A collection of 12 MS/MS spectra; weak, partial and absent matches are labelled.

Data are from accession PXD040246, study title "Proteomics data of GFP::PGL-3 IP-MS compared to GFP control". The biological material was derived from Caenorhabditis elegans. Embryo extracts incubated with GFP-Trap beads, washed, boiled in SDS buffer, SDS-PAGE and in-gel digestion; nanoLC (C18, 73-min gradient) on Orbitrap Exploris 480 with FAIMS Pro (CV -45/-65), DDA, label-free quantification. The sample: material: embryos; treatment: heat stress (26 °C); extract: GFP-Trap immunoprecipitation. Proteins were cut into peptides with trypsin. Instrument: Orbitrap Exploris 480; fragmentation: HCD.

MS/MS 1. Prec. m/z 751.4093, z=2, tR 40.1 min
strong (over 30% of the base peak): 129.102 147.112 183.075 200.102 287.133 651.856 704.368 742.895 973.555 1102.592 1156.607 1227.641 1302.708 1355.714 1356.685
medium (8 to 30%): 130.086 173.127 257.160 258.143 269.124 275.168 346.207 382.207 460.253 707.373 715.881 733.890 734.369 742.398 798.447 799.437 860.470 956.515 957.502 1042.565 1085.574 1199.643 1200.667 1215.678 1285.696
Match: AQSIELRPFNAQK - near certain
Fragment ions: 200.102 (b2), 1302.708 (y11), 1102.592 (y9), 287.133 (b3), 183.075 (b2-NH3), 147.112 (y1), 1227.641 (b11), 742.895 (precursor-NH3²⁺), 1355.714 (b12), 1156.607 (b10), 651.856 (y11²⁺), 973.555 (y8), 129.102 (y1-H2O), 704.368 (y6), 1199.643 (a11), 798.447 (b7), 258.143 (y2-NH3), 130.086 (y1-NH3), 860.470 (y7), 269.124 (b3-H2O), 1215.678 (y10), 742.398 (precursor-H2O²⁺), 1285.696 (y11-NH3), 707.373 (y12-NH3²⁺), 257.160 (y2-H2O), 956.515 (y8-NH3), 382.207 (b4-H2O), 275.168 (y2), 346.207 (y3), 715.881 (y12²⁺), 1085.574 (y9-NH3), 1042.565 (b9), 460.253 (y4)

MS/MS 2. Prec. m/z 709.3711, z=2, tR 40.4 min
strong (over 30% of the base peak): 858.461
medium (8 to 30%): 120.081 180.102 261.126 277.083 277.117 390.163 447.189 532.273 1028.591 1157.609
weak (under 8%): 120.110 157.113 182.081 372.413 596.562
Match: LM[+15.9949]ELKVQLYDK with a sodium ion in place of a proton (+21.982 Da); the site is not settled - toss-up
Fragment ions: 858.461 (b7), 1157.609 (y9), 447.189 (y3), 1028.591 (y8), 277.083 (internal M[+15.9949]E), 261.126 (b2), 390.163 (b3)

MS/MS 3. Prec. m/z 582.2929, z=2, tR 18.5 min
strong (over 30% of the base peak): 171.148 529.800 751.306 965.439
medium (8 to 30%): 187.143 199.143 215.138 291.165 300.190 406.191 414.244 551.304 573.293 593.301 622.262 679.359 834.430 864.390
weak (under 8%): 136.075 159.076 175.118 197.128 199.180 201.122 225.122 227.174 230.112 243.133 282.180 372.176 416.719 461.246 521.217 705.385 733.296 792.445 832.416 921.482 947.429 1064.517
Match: VVTIETDN[+0.9840]GSK - near certain
Fragment ions: 171.148 (a2), 965.439 (y9), 751.306 (y7), 199.143 (b2), 187.143 (internal TI-CO), 215.138 (internal TI), 864.390 (y8), 622.262 (y6), 406.191 (y4), 291.165 (y3), 300.190 (b3), 282.180 (b3-H2O), 243.133 (internal IE), 733.296 (y7-H2O), 197.128 (internal TI-H2O), 947.429 (y9-H2O), 521.217 (y5), 201.122 (internal VT), 225.122 (internal IE-H2O)

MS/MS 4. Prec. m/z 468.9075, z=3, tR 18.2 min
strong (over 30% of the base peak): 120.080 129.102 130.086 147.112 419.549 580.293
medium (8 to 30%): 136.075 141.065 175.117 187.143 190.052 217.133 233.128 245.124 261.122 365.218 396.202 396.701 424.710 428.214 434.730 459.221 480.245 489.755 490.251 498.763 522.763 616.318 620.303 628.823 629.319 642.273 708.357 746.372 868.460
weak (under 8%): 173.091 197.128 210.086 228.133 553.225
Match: FPYQGEEHIRK as its M+1 isotope - near certain
Fragment ions: 120.080 (imm. F), 129.102 (y1-H2O), 419.549 (y10³⁺), 147.112 (y1), 580.293 (y9²⁺), 130.086 (y1-NH3), 136.075 (imm. Y), 490.251 (y8-NH3²⁺), 498.763 (y8²⁺), 868.460 (y7), 628.823 (y10²⁺), 489.755 (y8-H2O²⁺), 233.128 (internal PY-CO), 245.124 (b2), 434.730 (y7²⁺), 261.122 (internal PY), 217.133 (a2)

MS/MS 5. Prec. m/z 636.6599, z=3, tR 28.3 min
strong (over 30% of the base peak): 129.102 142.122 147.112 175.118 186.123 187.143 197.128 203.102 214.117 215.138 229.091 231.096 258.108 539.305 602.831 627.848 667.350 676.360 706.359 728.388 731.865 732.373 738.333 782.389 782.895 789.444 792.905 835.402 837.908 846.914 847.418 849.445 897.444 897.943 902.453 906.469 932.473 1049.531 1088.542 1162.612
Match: LTETEESTNILHQVHR as its M+1 isotope - near certain
Fragment ions: 187.143 (a2), 215.138 (b2), 175.118 (y1), 782.895 (y13²⁺ 13C), 197.128 (b2-H2O), 676.360 (y5), 847.418 (y14²⁺ 13C), 782.389 (y13²⁺), 897.943 (y15²⁺ 13C), 846.914 (y14²⁺), 667.350 (y11²⁺), 897.444 (y15²⁺), 789.444 (y6), 732.373 (y12²⁺ 13C), 602.831 (y10²⁺), 731.865 (y12²⁺), 837.908 (y14-H2O²⁺), 539.305 (y4)

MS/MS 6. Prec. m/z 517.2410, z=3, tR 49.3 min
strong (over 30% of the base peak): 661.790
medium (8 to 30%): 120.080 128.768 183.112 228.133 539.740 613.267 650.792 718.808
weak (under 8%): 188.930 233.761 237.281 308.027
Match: LNPFEYVSATAC[+57.0215]R and a sodium ion in place of a proton (+21.982 Da), position not fixed by the fragments - toss-up
Fragment ions: 661.790 (y11²⁺), 718.808 (y12²⁺), 613.267 (y10²⁺), 228.133 (b2), 539.740 (y9²⁺), 120.080 (imm. F)

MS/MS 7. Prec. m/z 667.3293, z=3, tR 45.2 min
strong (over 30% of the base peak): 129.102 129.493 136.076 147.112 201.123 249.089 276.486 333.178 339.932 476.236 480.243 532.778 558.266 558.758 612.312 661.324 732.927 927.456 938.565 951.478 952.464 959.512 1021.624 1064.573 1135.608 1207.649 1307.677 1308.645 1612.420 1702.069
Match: M[+15.9949]TSEQVTAAIDDLKFADK as its M+1 isotope - very likely
Fragment ions: 249.089 (b2), 951.478 (y8), 147.112 (y1), 129.102 (y1-H2O), 1064.573 (y9), 480.243 (y4), 1135.608 (y10), 333.178 (y3), 532.778 (y9²⁺), 1307.677 (y12), 661.324 (precursor-NH3³⁺), 476.236 (y8²⁺), 201.123 (internal VT)

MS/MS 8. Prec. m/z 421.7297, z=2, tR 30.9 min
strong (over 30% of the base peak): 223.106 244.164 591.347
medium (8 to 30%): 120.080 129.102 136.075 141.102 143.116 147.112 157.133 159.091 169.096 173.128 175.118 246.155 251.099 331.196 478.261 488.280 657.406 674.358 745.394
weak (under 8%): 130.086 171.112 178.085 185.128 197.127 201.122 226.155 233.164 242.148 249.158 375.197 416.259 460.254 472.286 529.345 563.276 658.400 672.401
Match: SYIFSPK as its M+1 isotope - near certain
Fragment ions: 223.106 (a2), 244.164 (y2), 591.347 (y5), 129.102 (y1-H2O), 331.196 (y3), 478.261 (y4), 136.075 (imm. Y), 120.080 (imm. F), 251.099 (b2), 147.112 (y1), 130.086 (y1-NH3), 460.254 (y4-H2O), 226.155 (y2-H2O)

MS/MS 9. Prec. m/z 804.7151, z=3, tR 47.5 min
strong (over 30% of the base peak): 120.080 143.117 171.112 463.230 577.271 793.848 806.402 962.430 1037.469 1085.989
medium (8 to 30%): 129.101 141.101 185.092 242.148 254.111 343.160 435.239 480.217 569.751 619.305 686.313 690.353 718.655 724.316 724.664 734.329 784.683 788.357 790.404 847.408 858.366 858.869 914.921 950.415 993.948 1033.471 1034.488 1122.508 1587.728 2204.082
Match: AVAPSSALEPDAFTADLDENQTK with a sodium ion in place of a proton (+21.982 Da); the site is not settled - very likely
Fragment ions: 171.112 (b2), 143.117 (a2), 1085.989 (y20²⁺), 793.848 (y14²⁺), 1037.469 (y19²⁺), 120.080 (imm. F), 962.430 (y8), 858.869 (y15²⁺ 13C), 185.092 (internal PS), 993.948 (y18²⁺), 847.408 (y7), 858.366 (y15²⁺), 242.148 (b3), 619.305 (y5), 950.415 (y17²⁺), 129.101 (y1-H2O), 343.160 (internal APSS), 734.329 (y6), 1033.471 (y9), 914.921 (y16²⁺)

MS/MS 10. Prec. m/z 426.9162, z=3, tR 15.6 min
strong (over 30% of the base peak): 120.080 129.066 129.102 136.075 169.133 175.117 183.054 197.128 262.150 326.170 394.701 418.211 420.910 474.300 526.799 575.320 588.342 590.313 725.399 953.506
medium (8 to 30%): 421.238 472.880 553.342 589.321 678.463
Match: KPVEVHNSLVR as its M+1 isotope - near certain
Fragment ions: 575.320 (y10²⁺), 588.342 (y5), 953.506 (y8), 725.399 (y6), 175.117 (y1), 474.300 (y4), 326.170 (internal PVE), 420.910 (precursor-NH3³⁺), 526.799 (y9²⁺)

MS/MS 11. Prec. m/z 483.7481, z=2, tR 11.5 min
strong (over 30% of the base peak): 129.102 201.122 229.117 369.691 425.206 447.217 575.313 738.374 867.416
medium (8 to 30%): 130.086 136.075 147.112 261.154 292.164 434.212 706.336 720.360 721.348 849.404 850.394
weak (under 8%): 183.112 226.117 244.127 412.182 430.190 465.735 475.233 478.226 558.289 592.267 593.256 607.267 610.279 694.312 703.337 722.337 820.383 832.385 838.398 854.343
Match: VEYKGENK - near certain
Fragment ions: 738.374 (y6), 201.122 (a2), 229.117 (b2), 129.102 (y1-H2O), 447.217 (y4), 867.416 (y7), 425.206 (y7-H2O²⁺), 369.691 (y6²⁺), 575.313 (y5), 261.154 (y2), 136.075 (imm. Y), 147.112 (y1), 434.212 (y7²⁺), 292.164 (internal YK), 721.348 (y6-NH3), 850.394 (y7-NH3), 849.404 (y7-H2O), 130.086 (y1-NH3), 706.336 (b6), 720.360 (y6-H2O), 478.226 (internal EYKG), 244.127 (y2-NH3), 475.233 (precursor-NH3²⁺), 558.289 (y5-NH3), 820.383 (b7), 430.190 (y4-NH3)

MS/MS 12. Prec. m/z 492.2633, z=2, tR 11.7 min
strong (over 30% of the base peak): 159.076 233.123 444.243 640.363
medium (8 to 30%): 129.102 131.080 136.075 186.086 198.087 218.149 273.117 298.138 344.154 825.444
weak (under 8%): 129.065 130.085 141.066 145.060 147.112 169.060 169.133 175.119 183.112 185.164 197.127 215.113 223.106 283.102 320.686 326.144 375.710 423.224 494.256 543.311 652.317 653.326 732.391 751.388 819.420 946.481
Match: ASGQPVPEAK - near certain
Fragment ions: 640.363 (y6), 444.243 (y4), 159.076 (b2), 131.080 (a2), 186.086 (internal GQ), 218.149 (y2), 273.117 (internal SGQ), 344.154 (b4), 129.102 (y1-H2O), 198.087 (b3-H2O), 825.444 (y8), 298.138 (internal PEA), 147.112 (y1), 320.686 (y6²⁺), 169.133 (internal PV-CO), 494.256 (internal PVPEA), 423.224 (internal PVPE), 141.066 (b2-H2O), 130.085 (y1-NH3), 751.388 (y7-NH3), 197.127 (internal PV), 543.311 (y5), 375.710 (y7-H2O²⁺), 145.060 (internal SG), 326.144 (b4-H2O)